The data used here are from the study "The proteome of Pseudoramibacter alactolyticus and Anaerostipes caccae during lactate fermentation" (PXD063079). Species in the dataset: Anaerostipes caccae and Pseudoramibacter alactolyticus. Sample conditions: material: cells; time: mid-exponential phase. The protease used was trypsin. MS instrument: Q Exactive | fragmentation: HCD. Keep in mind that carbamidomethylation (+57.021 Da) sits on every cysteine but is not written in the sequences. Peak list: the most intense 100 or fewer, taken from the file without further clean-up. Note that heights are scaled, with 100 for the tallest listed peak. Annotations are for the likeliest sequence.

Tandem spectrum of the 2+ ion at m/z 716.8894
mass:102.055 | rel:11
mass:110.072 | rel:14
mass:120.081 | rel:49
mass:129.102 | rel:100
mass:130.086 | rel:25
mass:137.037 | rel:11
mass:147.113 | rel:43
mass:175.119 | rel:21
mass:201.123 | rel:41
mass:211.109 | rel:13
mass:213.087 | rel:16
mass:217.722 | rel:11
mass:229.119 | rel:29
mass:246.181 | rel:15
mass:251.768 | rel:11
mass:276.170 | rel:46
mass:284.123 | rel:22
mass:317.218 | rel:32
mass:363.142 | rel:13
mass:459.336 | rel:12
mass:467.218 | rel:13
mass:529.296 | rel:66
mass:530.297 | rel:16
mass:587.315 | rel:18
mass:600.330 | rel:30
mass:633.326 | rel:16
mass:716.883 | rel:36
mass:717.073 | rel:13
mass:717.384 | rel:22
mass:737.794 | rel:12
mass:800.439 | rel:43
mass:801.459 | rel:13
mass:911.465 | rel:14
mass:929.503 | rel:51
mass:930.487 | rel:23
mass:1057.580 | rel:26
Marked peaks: a1 (102.055), imm. F (120.081), y1-18 (129.102), y1-17 (130.086), y1 (147.113), a2 (201.123), b2-18 (211.109), int. PD (213.087), b2 (229.119), y2 (246.181), int. FK (276.170), int. APD (284.123), y3 (317.218), y5 (529.296), y5 13C (530.297), y6 (600.330), b5 (633.326), parent^2 (716.883), parent^2 13C (717.384), y8 (800.439), y9-18 (911.465), y9 (929.503), y10 (1057.580)
Top hit: EVFKESIAPDAVK
Chance of being right: 0.99
Molecular formula: C65H105N15O21
Calculated monoisotopic mass: 1431.7609 Da
Explained intensity: 80%
Cleavages seen: 9 of 12
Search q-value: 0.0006
Source protein: Trigger factor (tig, E6MEG9)
Species: Pseudoramibacter alactolyticus
Residues the ladder does not order: E1-V2, S6-I7, P9-D10